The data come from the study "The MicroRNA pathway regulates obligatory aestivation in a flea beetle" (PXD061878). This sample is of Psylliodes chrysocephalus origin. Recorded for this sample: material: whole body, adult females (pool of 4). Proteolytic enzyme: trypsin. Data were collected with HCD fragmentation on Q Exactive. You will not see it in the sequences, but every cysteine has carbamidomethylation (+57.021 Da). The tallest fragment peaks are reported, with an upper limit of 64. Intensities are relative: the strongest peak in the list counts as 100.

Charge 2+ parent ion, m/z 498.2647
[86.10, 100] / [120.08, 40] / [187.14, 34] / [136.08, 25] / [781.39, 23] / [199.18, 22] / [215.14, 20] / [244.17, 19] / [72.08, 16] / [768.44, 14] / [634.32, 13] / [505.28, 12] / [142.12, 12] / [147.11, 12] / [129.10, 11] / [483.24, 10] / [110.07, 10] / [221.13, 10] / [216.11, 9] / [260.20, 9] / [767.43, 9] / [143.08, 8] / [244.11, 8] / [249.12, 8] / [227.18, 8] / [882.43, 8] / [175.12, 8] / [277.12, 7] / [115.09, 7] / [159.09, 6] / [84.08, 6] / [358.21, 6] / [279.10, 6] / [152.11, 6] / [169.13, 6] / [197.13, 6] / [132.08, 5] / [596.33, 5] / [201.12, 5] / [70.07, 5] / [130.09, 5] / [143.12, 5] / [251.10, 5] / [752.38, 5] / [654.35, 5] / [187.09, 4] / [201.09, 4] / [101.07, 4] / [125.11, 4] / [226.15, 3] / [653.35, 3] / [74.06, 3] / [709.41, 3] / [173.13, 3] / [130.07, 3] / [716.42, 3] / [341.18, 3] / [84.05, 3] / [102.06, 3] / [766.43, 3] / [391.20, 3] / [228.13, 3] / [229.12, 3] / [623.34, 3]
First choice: LTFEFNPK - 99%
Modified residues: none
Formula: C48H70N10O13
Share of listed intensity explained: 57%
Protein match: Ku70/Ku80 N-terminal alpha/beta domain-containing protein (PSYICH_LOCUS2749, A0A9P0G3W2)
Residues: 429-436
Taxon: Psylliodes chrysocephalus
Order not shown by the fragments: none
Peak identities: 147.11 [y1 +K], 244.17 [y2 +P], 358.21 [y3 +N], 505.28 [y4 +F], 634.32 [y5 +E], 781.39 [y6 +F], 391.20 [y6^2+], 882.43 [y7 +T], 215.14 [b2 +LT], 129.10 [y1-H2O], 130.09 [y1-NH3], 226.15 [y2-H2O], 341.18 [y3-NH3], 197.13 [b2-H2O], 187.14 [a2], 221.13 [int. TF-CO], 249.12 [int. TF], 277.12 [int. FE], 70.07 [imm. P], 74.06 [imm. T], 84.05 [imm. E-H2O], 84.08 [imm. K-NH3], 86.10 [imm. L/I], 102.06 [imm. E], 120.08 [imm. F]